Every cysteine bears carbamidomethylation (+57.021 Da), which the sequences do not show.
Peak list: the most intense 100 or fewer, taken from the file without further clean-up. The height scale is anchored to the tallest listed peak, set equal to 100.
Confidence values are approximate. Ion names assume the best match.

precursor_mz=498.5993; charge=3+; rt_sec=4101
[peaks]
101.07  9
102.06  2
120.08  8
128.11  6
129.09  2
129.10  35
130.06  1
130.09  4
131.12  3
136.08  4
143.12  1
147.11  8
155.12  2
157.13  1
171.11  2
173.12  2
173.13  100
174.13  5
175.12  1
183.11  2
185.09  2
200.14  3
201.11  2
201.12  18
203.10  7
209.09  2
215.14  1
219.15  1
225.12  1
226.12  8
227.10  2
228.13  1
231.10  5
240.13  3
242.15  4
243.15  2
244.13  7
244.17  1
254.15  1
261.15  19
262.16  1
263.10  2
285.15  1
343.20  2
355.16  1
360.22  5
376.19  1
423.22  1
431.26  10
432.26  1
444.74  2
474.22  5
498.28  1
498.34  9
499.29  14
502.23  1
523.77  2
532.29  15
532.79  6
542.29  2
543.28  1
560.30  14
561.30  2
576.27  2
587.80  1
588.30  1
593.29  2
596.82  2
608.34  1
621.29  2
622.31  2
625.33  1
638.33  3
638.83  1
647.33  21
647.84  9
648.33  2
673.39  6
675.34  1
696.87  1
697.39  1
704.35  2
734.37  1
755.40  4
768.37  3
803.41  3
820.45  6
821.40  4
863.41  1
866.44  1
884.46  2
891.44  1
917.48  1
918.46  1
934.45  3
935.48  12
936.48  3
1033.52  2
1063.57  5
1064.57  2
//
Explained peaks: 147.11 [y1], 261.15 [y2], 360.22 [y3], 431.26 [y4], 560.30 [y5], 673.39 [y6], 820.45 [y7], 935.48 [y8], 1063.57 [y9], 532.29 [y9++], 596.82 [y10++], 647.33 [y11++], 696.87 [y12++], 201.12 [b2], 821.40 [b7], 129.10 [y1-H2O], 130.09 [y1-NH3], 243.15 [y2-H2O], 244.13 [y2-NH3], 343.20 [y3-NH3], 543.28 [y5-NH3], 918.46 [y8-NH3], 523.77 [y9-NH3++], 587.80 [y10-H2O++], 638.33 [y11-H2O++], 183.11 [b2-H2O], 173.13 [a2], 143.12 [int(AV-CO)], 171.11 [int(AV)], 203.10 [int(TE-CO)], 231.10 [int(TE)], 263.10 [int(DF)], 285.15 [int(AVN)], 376.19 [int(DFL)], 474.22 [int(TEKD)], 102.06 [immonium E], 120.08 [immonium F], 174.13 [a2 M+1], 262.16 [y2 M+1], 432.26 [y4 M+1], 532.79 [y9++ M+1], 561.30 [y5 M+1], 638.83 [y11-H2O++ M+1], 647.84 [y11++ M+1], 936.48 [y8 M+1], 1064.57 [y9 M+1]
Potential peptides:
1. TVTEKDFLEAVNK [firm, 99%]
Error: -0.8 ppm
Explained intensity: 74%
Bonds covered: 12 of 12
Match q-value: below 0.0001
Taxon: Marchantia polymorpha
Order not shown by the fragments: none

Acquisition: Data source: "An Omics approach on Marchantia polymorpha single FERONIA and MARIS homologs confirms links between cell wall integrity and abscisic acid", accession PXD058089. The sample material stems from Marchantia polymorpha. Experimental condition: run type: fraction series; material: thallus with rhizoids; pooled conditions: Tak-1, Tak-2, Mpfer-1, Mpmri-1; extract: strong cation exchange fractionation; fraction: SCX fraction 8. The peptides result from digestion with trypsin. These are HCD spectra acquired on Q Exactive Plus.